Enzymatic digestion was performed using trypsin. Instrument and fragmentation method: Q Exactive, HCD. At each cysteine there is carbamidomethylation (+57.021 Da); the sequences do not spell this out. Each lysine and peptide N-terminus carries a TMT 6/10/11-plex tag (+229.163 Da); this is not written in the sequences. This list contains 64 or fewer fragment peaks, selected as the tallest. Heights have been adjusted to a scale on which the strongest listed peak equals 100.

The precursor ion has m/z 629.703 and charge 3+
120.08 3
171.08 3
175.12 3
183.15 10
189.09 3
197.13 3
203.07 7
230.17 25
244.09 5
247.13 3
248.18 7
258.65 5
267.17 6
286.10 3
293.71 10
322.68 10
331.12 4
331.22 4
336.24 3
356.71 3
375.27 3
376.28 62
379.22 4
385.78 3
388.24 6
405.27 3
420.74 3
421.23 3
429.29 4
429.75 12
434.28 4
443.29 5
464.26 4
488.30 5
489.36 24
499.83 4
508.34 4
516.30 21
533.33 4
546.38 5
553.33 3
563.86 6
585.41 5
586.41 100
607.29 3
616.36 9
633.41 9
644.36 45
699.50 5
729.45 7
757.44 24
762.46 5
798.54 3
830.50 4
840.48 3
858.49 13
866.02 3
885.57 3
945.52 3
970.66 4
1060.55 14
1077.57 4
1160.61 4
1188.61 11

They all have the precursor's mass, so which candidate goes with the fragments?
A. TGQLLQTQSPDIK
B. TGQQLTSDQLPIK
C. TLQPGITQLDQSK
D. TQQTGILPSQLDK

It's B: TGQQLTSDQLPIK. Count the b and y ions that match: 5 for A, 14 for B, 2 for C and 3 for D.

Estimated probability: 0.99
Identified fragments:
  171.08 internal TS-H2O
  189.09 internal TS
  203.07 internal SD
  230.17 intact tag
  244.09 internal DQ
  293.71 y3 2+
  331.12 internal SDQ
  331.22 b1
  376.28 y1
  388.24 b2
  488.30 a3
  489.36 y2
  516.30 b3
  586.41 y3
  616.36 a4
  644.36 b4
  699.50 y4
  729.45 a5
  757.44 b5
  830.50 a6
  840.48 b6-H2O
  858.49 b6
  945.52 b7
  1060.55 b8
  1160.61 a9
  1188.61 b9